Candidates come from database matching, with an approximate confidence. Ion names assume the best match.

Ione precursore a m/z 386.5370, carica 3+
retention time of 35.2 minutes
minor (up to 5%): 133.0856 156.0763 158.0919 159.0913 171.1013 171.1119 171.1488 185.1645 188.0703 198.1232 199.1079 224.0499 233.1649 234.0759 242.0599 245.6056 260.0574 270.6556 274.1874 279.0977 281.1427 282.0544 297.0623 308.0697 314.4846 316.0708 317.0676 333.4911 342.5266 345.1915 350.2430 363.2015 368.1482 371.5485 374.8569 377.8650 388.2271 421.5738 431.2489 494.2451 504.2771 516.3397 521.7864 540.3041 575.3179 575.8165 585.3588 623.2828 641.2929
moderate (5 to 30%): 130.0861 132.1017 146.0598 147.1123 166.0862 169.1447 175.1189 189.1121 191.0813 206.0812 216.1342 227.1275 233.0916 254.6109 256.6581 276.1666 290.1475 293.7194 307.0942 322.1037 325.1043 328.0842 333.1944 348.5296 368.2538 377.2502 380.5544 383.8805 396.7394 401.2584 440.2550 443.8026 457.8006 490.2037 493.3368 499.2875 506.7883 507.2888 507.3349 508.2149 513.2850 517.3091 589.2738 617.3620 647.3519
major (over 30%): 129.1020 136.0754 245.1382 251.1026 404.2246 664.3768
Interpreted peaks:
m/z 251.1026: a2
m/z 664.3768: y5
m/z 136.0754: immonium Y
m/z 404.2246: y3
m/z 517.3091: y4
m/z 440.2550: y7²⁺
m/z 175.1189: y1
m/z 276.1666: y2
m/z 396.7394: y6²⁺
m/z 647.3519: y5-NH3
m/z 363.2015: int(SKF)
m/z 279.0977: b2
m/z 345.1915: int(SKF-H2O)
m/z 623.2828: b5-H2O
m/z 388.2271: y6-NH3²⁺
m/z 158.0919: y1-NH3
m/z 431.2489: y7-H2O²⁺
m/z 521.7864: y8²⁺
m/z 641.2929: b5
Proposed peptide: DYSKFIQTR
Estimated probability: 0.99
PTMs: none; Formula: C52H80N14O16; Theoretical neutral mass: 1156.5877 Da; Mass error: +1.3 ppm; Matched intensity: 35%; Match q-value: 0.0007; Residues whose order the peaks leave open: none

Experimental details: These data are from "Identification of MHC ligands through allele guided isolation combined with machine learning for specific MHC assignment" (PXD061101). The sample was obtained from Homo sapiens. W6/32 immunoprecipitation of MHC class I from CHAPS lysates, TFA elution, split onto C18 Sep-Pak with 5/20/35/50% ACN or sequential elution, C18 desalting; nanoLC (EASY-nLC 1200, C18-AQ, 44 min) on Orbitrap Exploris 480 / Q Exactive, DDA. The sample: strain: LP-1; material: cell line MHC class I immunopeptides; extract: 50% acetonitrile C18 elution. Peptides analyzed as is, no protease digest. Fragmentation by HCD.